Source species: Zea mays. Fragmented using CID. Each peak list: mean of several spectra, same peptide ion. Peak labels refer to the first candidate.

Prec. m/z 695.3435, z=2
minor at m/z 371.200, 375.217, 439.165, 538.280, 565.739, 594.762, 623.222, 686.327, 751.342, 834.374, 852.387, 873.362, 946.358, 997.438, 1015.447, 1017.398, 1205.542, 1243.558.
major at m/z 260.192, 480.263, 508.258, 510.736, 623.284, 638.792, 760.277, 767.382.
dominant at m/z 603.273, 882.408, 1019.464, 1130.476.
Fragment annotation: y2 +LK (260.192); y3 +D (375.217); y4 +Y (538.280); y7 +AGT (767.382); y8 +D (882.408); y9 +H (1019.464); y10 +W (1205.542); y10^2+ (603.273); y11^2+ +A (638.792); b3 +LAW (371.200); b4 +H (508.258); b5 +D (623.284); b7 +AG (751.342); b8 +T (852.387); b9 +Y (1015.447); b10 +D (1130.476); b10^2+ (565.739); b11 +L (1243.558); y10-NH3^2+ (594.762); b8-H2O (834.374); b9-H2O (997.438); a4 (480.263); parent-H2O^2+ (686.327); WHD internal (439.165)
Rank 1: LAWHDAGTYDLK, 99%
Mods: none
Elemental formula: C64H92N16O19
Intensity explained: 86%
Stretches of unproven order: A6-G7